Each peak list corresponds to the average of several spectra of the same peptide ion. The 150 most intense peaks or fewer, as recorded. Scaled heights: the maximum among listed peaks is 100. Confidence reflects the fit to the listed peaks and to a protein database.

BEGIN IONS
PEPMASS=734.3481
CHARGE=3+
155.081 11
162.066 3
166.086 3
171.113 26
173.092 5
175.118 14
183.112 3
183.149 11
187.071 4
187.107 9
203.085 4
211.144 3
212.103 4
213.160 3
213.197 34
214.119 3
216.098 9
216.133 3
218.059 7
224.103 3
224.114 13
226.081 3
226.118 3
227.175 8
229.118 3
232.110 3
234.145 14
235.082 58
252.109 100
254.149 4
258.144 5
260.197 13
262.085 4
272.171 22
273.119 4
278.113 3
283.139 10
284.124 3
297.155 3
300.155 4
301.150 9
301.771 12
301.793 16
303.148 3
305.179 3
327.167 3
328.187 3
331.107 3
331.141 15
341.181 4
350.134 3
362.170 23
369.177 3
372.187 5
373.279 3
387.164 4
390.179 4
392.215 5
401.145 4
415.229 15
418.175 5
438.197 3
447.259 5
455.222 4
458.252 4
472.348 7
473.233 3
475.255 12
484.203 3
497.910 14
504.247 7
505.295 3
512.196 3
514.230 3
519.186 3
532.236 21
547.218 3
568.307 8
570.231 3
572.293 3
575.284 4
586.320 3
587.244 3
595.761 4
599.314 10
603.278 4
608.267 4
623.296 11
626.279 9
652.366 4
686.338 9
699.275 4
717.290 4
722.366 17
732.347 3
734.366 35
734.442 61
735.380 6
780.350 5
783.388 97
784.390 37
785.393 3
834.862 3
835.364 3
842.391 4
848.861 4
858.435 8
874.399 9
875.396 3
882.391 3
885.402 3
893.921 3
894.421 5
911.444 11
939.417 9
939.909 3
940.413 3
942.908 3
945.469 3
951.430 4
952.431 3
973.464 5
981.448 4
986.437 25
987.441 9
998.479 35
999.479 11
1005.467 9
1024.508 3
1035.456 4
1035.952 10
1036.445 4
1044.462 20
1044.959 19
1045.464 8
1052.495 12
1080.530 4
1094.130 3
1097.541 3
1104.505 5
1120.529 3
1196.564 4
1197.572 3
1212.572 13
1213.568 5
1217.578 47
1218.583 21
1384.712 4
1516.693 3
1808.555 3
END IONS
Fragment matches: {"175.118": "y1 +R", "272.171": "y2 +P", "458.252": "y3 +W", "572.293": "y4 +N", "686.338": "y5 +N", "783.388": "y6 +P", "911.444": "y7 +Q", "998.479": "y8 +S", "1097.541": "y9 +V", "1212.572": "y10 +D", "173.092": "b2 +AT", "301.150": "b3 +Q", "372.187": "b4 +A", "473.233": "b5 +T", "586.320": "b6 +L", "858.435": "b9 +SNA", "1104.505": "b11 +MD", "894.421": "y7-NH3", "981.448": "y8-NH3", "1080.530": "y9-NH3", "155.081": "b2-H2O", "283.139": "b3-H2O", "284.124": "b3-NH3", "455.222": "b5-H2O", "568.307": "b6-H2O", "273.119": "int. SNA", "784.390": "y6 iso1", "785.393": "y6 iso2", "999.479": "y8 iso1", "1213.568": "y10 iso1"}
Possible peptides:
1. ATQATLSNAMDVSQPNNWPR (90%)
Modified residues: none
Chemical formula: C92H145N29O32S
Monoisotopic mass: 2200.0331 Da
Bonds covered: 16 of 19
Residues whose order the peaks leave open: A1-T2, S7-A9

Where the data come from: Organism(s): Escherichia coli. Fragmentation by HCD.